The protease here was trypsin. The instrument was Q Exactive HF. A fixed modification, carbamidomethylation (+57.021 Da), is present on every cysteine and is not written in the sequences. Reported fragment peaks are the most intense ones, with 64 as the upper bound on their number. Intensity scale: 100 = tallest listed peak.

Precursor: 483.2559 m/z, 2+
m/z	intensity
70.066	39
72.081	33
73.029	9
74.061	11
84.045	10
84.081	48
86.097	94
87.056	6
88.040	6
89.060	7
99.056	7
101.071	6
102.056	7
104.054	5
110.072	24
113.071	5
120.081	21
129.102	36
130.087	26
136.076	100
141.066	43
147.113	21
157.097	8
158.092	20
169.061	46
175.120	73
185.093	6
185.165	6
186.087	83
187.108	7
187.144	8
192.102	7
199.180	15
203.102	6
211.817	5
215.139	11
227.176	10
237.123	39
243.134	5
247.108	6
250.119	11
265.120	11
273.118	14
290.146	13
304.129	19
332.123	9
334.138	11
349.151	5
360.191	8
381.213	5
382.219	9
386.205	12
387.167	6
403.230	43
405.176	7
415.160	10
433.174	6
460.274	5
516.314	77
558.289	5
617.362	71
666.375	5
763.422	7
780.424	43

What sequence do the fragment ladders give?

The neutral mass calculated from the precursor m/z 483.2559 and charge 2+ is 964.497 Da.

Take water plus a proton (19.018) as the start and read the y series from the C-terminus:
y1 175.120: +156.102 = R
y2 290.146: +115.026 = D
y3 403.230: +113.084 = L/I
y4 516.314: +113.084 = L/I
y5 617.362: +101.048 = T
y6 780.424: +163.062 = Y
Beyond the last y ion, up to the whole peptide (MH+): 185.08 = possibly A + N, or G + Q

The b-ion series, read from the N-terminus, with a start of 1.007 (one proton):
b2 186.087: +185.080 = possibly A + N, or G + Q
b3 349.151: +163.064 = Y

Putting the steps together: (185.080 Da)YTLLDR. This is not a full sequence. L = Leu or Ile.

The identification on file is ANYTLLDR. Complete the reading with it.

185.080 Da is AN, whose residues add up to 185.080.
Calculated mass 964.498 Da; observed 964.497 Da.

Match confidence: 0.99
Ion assignments:
  136.076 imm(Y)
  86.097 imm(L/I)
  186.087 b2
  516.314 y4
  175.120 y1
  617.362 y5
  169.061 b2-17
  403.230 y3
  780.424 y6
  237.123 int YT-28
  158.092 a2
  199.180 int LL-28
  273.118 y2-17
  290.146 y2
  386.205 y3-17
  74.061 imm(T)
  265.120 int YT
  215.139 int TL
  227.176 int LL
  332.123 b3-17
  187.144 int TL-28
  247.108 int YT-18
  433.174 b4-17
  88.040 imm(D)
  87.056 imm(N)
  349.151 b3